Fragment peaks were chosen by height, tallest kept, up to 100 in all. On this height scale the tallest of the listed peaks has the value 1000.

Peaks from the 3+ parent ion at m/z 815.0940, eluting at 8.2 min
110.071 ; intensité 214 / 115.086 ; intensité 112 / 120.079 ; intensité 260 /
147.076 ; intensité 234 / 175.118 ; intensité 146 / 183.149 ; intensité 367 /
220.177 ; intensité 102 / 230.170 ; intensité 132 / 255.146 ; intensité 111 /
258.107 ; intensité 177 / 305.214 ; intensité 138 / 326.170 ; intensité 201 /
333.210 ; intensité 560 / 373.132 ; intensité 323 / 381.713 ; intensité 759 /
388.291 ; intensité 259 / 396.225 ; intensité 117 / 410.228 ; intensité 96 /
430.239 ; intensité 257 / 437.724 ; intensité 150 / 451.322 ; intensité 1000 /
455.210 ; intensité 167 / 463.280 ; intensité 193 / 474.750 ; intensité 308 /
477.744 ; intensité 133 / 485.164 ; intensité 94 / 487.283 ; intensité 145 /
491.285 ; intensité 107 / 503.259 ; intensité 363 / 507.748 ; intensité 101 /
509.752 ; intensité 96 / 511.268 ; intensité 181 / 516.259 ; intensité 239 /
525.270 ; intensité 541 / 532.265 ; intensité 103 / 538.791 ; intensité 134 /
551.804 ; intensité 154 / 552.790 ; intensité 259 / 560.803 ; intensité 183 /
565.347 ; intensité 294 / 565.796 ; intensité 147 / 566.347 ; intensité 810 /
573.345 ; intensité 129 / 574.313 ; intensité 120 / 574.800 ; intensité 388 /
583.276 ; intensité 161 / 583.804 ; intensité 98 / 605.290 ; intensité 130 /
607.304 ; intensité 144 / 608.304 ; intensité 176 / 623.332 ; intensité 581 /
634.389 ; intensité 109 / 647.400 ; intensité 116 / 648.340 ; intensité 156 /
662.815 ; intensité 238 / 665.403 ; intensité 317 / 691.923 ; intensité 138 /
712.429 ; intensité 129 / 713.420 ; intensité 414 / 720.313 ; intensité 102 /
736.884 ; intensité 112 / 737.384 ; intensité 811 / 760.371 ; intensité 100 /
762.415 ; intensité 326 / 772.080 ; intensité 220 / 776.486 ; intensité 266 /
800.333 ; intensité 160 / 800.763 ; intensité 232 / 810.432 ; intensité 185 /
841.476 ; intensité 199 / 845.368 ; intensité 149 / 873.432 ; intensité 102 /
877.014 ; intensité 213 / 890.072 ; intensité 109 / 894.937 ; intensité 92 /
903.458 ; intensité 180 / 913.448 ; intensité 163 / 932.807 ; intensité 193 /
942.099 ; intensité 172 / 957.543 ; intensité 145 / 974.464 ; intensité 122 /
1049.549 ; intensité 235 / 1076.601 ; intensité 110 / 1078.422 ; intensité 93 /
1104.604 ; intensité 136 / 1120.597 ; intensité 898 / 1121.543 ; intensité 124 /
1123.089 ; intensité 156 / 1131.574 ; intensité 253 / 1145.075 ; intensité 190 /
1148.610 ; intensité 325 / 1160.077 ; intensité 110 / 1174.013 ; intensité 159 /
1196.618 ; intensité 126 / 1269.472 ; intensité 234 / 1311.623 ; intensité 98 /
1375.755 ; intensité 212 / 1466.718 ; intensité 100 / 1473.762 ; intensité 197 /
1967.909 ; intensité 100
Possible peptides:
1. [TMTpro]-WRN[Deamidated]GETVPIDEQFDK[TMTpro]	99%
Molecular formula: C97[13C]14H169N23[15N]4O34
Error: -3.1 ppm
Intensity explained: 39%
Cleavages seen: 13 of 14
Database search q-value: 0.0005
Protein: Kinesin-1 heavy chain (KIF5B, P33176)
Protein positions: 368-382
Organism: Homo sapiens
Order taken from the database: I9-D10
Identified fragments:
mz,ion
120.079,F immonium
305.214,intact tag
326.170,int PID
381.713,b3 2+
410.228,b4 2+
451.322,y1
474.750,b5 2+
491.285,b1
516.259,b6-H2O 2+
525.270,b6 2+
565.796,b7-H2O 2+
566.347,y2
574.800,b7 2+
583.276,int PIDEQ
623.332,b8 2+
647.400,b2
648.340,y8 2+
713.420,y3
737.384,b10 2+
762.415,b3
841.476,y4
1049.549,b6
1131.574,b7-NH3
1148.610,b7
1473.762,b10

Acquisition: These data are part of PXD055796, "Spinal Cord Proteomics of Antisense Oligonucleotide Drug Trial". This sample is of Homo sapiens origin. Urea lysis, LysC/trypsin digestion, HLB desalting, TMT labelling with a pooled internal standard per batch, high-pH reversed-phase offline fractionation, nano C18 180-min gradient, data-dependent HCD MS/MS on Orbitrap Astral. Conditions of this sample: run type: fraction series; material: spinal cord tissue; extract: high-pH reversed-phase peptide fraction; fraction: 60. Protease: trypsin. Run on Orbitrap Astral, fragmented with HCD.